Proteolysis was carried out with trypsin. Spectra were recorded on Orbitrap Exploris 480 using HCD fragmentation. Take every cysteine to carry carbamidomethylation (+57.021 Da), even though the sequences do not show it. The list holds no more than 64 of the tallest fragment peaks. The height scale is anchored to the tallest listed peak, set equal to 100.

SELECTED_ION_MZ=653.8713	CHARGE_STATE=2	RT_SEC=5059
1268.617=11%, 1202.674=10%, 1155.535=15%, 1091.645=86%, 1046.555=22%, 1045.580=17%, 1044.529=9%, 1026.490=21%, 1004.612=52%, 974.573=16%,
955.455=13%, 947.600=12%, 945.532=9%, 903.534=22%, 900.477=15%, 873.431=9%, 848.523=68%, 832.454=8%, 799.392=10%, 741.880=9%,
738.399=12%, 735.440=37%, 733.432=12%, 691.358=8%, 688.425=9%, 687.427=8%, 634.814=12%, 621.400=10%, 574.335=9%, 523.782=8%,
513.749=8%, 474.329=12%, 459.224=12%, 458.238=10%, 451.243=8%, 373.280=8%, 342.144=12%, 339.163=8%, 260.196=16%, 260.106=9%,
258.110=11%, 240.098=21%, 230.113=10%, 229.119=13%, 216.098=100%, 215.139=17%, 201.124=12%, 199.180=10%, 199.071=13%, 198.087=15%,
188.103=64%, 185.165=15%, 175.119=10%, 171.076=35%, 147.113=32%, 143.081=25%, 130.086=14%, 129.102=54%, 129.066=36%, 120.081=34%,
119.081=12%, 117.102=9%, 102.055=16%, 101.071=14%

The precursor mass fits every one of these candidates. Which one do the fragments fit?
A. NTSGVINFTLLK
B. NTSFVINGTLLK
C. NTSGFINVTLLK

Result: A, NTSGVINFTLLK. Compare the matched b and y ions: 12 for A, 7 for B and 9 for C.

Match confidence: 0.99
Annotation: 147.113 [y1], 260.196 [y2], 373.280 [y3], 474.329 [y4], 621.400 [y5], 735.440 [y6], 848.523 [y7], 947.600 [y8], 1004.612 [y9], 1091.645 [y10], 216.098 [b2], 459.224 [b5], 129.102 [y1-18], 130.086 [y1-17], 198.087 [b2-18], 199.071 [b2-17], 342.144 [b4-18], 188.103 [a2], 215.139 [int(TL)], 120.081 [F immonium]
Looks chimeric with: TNFDTLLEAGCHFGHLK, 3+, precursor 653.98. Ions: 738.399 [y6], 955.455 [y8], 1026.490 [y9], 1155.535 [y10], 1268.617 [y11]